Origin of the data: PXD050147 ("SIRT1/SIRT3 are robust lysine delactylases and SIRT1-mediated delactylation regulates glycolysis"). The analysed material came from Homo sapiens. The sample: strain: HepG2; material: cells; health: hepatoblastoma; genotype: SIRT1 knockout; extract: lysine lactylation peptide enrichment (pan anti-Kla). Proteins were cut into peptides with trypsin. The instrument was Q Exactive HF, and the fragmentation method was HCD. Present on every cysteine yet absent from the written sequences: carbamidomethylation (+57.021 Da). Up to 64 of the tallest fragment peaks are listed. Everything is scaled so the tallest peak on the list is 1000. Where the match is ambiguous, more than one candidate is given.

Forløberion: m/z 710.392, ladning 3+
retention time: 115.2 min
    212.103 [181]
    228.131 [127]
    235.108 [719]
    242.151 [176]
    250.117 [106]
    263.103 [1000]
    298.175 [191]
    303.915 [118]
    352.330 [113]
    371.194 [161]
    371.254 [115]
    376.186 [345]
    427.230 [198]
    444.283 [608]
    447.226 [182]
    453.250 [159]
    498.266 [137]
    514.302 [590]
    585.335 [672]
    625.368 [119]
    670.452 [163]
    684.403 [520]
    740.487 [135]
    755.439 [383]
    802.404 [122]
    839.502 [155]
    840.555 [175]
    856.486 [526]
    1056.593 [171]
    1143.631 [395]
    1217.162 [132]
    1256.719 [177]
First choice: DFLAGGVAAAISK[Lactyl]TAVAPIER, probability 75%
Measured neutral mass: 2128.154 Da
Peaks accounted for: 235.108 (a2); 242.151 (int(LAG)); 263.103 (b2); 376.186 (b3); 447.226 (b4); 514.302 (y4); 585.335 (y5); 684.403 (y6); 755.439 (y7); 802.404 (b9); 856.486 (y8); 1056.593 (y9); 1143.631 (y10); 1256.719 (y11)